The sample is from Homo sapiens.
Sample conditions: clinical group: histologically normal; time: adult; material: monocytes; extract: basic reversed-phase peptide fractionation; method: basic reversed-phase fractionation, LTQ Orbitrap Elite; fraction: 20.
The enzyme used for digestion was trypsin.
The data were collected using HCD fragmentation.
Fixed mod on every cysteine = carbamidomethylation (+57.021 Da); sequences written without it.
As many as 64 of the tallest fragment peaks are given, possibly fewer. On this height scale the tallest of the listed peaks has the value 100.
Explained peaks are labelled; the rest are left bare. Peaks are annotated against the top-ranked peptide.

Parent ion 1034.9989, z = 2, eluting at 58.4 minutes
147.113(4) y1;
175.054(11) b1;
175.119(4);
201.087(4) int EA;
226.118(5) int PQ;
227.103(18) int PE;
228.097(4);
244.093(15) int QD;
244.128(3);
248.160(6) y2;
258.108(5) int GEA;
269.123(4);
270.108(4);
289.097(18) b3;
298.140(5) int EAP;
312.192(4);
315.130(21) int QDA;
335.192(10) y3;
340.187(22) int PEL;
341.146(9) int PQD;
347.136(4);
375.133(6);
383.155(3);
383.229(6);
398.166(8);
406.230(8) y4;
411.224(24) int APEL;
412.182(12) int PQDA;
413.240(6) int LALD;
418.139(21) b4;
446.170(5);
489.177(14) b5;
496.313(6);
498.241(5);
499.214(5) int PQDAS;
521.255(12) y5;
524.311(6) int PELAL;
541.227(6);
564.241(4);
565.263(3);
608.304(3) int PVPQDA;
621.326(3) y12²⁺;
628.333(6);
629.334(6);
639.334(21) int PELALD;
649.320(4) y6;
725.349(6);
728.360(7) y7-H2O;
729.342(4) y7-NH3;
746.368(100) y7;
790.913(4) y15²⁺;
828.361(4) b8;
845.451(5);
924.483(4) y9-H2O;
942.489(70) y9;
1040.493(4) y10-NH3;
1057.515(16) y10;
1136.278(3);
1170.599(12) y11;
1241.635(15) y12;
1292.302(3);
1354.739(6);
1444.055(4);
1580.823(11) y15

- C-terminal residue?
  K, that is, lysine.

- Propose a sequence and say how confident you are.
  [Carbamyl]-MGGEAPELALDPVPQDASTK
Confidence: 0.99